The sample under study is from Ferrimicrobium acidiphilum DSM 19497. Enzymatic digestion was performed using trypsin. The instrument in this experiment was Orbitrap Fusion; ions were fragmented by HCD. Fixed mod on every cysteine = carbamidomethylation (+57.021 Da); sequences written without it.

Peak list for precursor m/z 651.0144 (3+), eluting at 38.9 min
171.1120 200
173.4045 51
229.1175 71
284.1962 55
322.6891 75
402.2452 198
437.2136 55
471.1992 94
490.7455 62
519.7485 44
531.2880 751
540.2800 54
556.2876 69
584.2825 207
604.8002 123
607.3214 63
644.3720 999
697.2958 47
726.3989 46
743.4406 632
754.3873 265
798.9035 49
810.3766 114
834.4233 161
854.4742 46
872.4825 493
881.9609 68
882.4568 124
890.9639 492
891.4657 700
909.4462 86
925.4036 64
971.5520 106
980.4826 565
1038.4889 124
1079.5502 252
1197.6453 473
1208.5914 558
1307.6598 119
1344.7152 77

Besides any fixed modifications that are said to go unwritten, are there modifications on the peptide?
The answer is no.

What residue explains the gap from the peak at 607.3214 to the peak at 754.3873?
Difference 147.0659, in line with phenylalanine (F) (residue mass 147.0684).

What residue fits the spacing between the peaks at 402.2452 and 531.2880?
They sit 129.0428 apart, and that matches glutamate (E) (residue mass 129.0426).

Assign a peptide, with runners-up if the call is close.
AVIADHFPEVEVLENLR
ID confidence: 99%

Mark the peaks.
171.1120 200 b2
173.4045 51 ?
229.1175 71 internal EV
284.1962 55 b3
322.6891 75 y5^2
402.2452 198 y3
437.2136 55 internal IADH
471.1992 94 internal ADHF
490.7455 62 b9^2
519.7485 44 ?
531.2880 751 y4
540.2800 54 b10^2
556.2876 69 ?
584.2825 207 ?
604.8002 123 b11^2
607.3214 63 b6
644.3720 999 y5
697.2958 47 ?
726.3989 46 ?
743.4406 632 y6
754.3873 265 b7
798.9035 49 y13^2
810.3766 114 ?
834.4233 161 y14^2
854.4742 46 y7-18
872.4825 493 y7
881.9609 68 y15-18^2
882.4568 124 y15-17^2
890.9639 492 y15^2
891.4657 700 y15^2 13C
909.4462 86 ?
925.4036 64 ?
971.5520 106 y8
980.4826 565 b9
1038.4889 124 ?
1079.5502 252 b10
1197.6453 473 y10
1208.5914 558 b11
1307.6598 119 b12
1344.7152 77 y11

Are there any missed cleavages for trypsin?
None were missed.

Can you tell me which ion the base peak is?
The ion at m/z 644.3720 is y5, corresponding to the last 5 residues (LENLR), charge 1+.

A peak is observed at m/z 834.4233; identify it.
m/z 834.4233 is labelled y14^2, which refers to the last 14 residues (ADHFPEVEVLENLR), charge 2+.

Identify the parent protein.
Phosphoglycerate kinase (pgk, A0A0D8FUS2), residues 86 to 102.